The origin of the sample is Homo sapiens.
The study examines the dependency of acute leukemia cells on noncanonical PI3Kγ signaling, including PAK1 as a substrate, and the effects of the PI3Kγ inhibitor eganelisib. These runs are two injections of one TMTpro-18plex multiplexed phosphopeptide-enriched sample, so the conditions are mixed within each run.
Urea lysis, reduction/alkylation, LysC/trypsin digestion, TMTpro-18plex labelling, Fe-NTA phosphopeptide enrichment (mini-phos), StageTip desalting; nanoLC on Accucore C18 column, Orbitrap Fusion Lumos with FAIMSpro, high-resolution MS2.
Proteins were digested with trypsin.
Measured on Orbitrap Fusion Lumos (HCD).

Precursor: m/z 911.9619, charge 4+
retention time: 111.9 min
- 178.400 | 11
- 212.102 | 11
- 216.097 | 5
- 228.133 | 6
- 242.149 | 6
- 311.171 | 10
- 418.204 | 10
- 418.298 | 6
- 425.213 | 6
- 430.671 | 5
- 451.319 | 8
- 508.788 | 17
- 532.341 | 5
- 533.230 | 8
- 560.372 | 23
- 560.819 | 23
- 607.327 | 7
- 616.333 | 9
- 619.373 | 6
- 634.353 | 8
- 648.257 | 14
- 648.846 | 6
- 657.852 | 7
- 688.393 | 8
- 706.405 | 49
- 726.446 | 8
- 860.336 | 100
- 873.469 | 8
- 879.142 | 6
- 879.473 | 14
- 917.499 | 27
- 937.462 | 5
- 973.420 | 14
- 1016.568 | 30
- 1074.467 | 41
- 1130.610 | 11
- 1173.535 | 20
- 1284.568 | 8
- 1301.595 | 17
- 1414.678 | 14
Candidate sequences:
  (+304.21)-INSSPNVNTTASGVEDLNIIQVTIPDDDNER [99%]
Calculated mass: 3643.8138 Da
Cleavages seen: 16 of 30
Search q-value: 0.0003
Protein match: General transcription factor II-I (GTF2I, P78347)
Location: 828-858
Protein's organism: Homo sapiens
Observed mass: 3643.818 Da
Marked peaks:
- 178.400 | 11 (none)
- 212.102 | 11 (internal PN)
- 216.097 | 5 (internal NT)
- 228.133 | 6 (internal LN)
- 242.149 | 6 (internal IQ)
- 311.171 | 10 (internal PNV)
- 418.204 | 10 (y(3))
- 418.298 | 6 (b(1))
- 425.213 | 6 (internal PNVN)
- 430.671 | 5 (y(7)++)
- 451.319 | 8 (none)
- 508.788 | 17 (none)
- 532.341 | 5 (b(2))
- 533.230 | 8 (y(4))
- 560.372 | 23 (none)
- 560.819 | 23 (none)
- 607.327 | 7 (none)
- 616.333 | 9 (none)
- 619.373 | 6 (b(3))
- 634.353 | 8 (none)
- 648.257 | 14 (y(5))
- 648.846 | 6 (none)
- 657.852 | 7 (none)
- 688.393 | 8 (b(4)-H2O)
- 706.405 | 49 (b(4))
- 726.446 | 8 (none)
- 860.336 | 100 (y(7))
- 873.469 | 8 (none)
- 879.142 | 6 (none)
- 879.473 | 14 (none)
- 917.499 | 27 (b(6))
- 937.462 | 5 (none)
- 973.420 | 14 (y(8))
- 1016.568 | 30 (b(7))
- 1074.467 | 41 (y(9))
- 1130.610 | 11 (b(8))
- 1173.535 | 20 (y(10))
- 1284.568 | 8 (y(11)-NH3)
- 1301.595 | 17 (y(11))
- 1414.678 | 14 (y(12))